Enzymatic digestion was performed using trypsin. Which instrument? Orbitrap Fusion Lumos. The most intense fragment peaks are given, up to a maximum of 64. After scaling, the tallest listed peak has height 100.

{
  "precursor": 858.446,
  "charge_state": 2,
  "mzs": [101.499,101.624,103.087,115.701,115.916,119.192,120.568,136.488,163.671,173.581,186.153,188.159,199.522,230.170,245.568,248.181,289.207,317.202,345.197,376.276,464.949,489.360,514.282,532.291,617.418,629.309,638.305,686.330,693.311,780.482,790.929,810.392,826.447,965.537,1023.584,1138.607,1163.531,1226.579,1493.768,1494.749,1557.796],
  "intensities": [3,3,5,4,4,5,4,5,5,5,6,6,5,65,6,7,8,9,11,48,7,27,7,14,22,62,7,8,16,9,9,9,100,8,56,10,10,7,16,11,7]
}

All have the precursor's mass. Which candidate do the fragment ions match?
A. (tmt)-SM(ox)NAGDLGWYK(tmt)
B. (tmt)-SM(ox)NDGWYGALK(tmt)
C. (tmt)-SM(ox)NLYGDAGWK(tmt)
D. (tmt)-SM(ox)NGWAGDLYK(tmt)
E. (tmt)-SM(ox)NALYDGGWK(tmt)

B, that is, (tmt)-SM(ox)NDGWYGALK(tmt). The matched b and y ions number 3 for A, 8 for B, 3 for C, 3 for D and 3 for E.

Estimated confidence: almost certain, 99%
Labelled peaks: y1 = 376.28, y2 = 489.36, y4 = 617.42, y5 = 780.48, y7 = 1023.58, y8 = 1138.61, b1 = 317.20, b4 = 693.31, b3-CH4SO = 514.28, b4-CH4SO = 629.31, b5-CH4SO = 686.33, b9-CH4SO = 1163.53, a1 = 289.21, parent-CH4SO 2+ = 826.45, intact tag = 230.17